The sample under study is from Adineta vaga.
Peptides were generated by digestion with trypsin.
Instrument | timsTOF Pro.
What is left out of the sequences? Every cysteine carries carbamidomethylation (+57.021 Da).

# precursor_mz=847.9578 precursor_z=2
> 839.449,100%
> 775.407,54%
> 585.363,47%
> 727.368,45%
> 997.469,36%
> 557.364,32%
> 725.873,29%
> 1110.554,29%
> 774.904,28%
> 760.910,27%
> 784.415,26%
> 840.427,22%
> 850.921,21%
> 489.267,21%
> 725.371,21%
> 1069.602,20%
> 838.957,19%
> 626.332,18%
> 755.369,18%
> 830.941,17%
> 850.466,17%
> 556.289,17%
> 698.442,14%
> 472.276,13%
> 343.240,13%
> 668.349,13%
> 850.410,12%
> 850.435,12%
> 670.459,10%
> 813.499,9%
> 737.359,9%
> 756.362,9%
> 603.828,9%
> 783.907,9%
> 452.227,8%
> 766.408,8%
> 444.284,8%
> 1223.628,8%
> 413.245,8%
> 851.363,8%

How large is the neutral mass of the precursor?
From (m/z − 1.00728) × 2 we get 1693.901 Da.

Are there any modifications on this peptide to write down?
Nope.

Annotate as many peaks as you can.
- y_4, 489.27
- y_6 +EH, 755.37
- y_8 +NQ, 997.47
- y_9 +I, 1110.55
- y_10 +I, 1223.63
- y_12++ +TE, 727.37
- y_13++ +L, 783.91
- b_4, 472.28
- b_5 +I, 585.36
- b_6 +I, 698.44
- b_10++, 603.83
- b_11++ +E, 668.35
- b_12++ +N, 725.37
- b_13++ +V, 774.90
- y_6-H2O, 737.36
- a_4, 444.28
- a_5, 557.36
- parent-H2O++, 838.96
- parent-NH3++, 839.45
- b_12++ isotope, 725.87

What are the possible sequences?
KLTEIINQEHENVK
Assignment confidence: 0.99

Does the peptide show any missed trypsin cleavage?
Uncut after K1; total 1.

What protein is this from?
Glycerol-3-phosphate dehydrogenase [NAD(+)] (XAT740_LOCUS2355, A0A813S0G9, Adineta ricciae), residues 51 to 64 (shared; other genes: 5).

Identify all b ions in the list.
b4, b5, b6, b10, b11, b12 and b13.